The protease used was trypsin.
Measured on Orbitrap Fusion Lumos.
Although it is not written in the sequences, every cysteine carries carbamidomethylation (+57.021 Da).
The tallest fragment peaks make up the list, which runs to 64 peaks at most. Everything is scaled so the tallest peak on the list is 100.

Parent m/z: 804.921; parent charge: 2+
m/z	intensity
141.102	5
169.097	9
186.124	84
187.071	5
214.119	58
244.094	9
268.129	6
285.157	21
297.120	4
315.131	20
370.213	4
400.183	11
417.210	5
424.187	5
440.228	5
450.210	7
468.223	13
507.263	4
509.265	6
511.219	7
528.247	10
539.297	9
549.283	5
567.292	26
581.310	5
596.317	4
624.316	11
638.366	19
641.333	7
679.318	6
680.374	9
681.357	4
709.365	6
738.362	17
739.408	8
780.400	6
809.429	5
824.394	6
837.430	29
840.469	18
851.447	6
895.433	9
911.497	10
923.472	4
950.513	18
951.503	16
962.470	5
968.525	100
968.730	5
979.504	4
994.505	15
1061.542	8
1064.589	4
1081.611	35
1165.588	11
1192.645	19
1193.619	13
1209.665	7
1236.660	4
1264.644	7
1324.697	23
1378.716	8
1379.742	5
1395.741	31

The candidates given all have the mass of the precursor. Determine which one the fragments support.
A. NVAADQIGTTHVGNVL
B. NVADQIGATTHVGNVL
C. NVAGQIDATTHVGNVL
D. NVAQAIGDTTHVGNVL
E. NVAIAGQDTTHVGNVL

B: NVADQIGATTHVGNVL. A count of matched b and y ions gives 8 for A, 15 for B, 9 for C, 8 for D and 8 for E.

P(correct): 0.99
Interpreted peaks:
638.366 → y6
739.408 → y7
840.469 → y8
911.497 → y9
968.525 → y10
1081.611 → y11
1209.665 → y12
1324.697 → y13
1395.741 → y14
214.119 → b2
285.157 → b3
400.183 → b4
528.247 → b5
641.333 → b6
1264.644 → b13
950.513 → y10-H2O
951.503 → y10-NH3
1064.589 → y11-NH3
1192.645 → y12-NH3
1378.716 → y14-NH3
268.129 → b3-NH3
511.219 → b5-NH3
624.316 → b13-NH3++
186.124 → a2
187.071 → internal AD
244.094 → internal DQ
315.131 → internal ADQ
370.213 → internal QIGA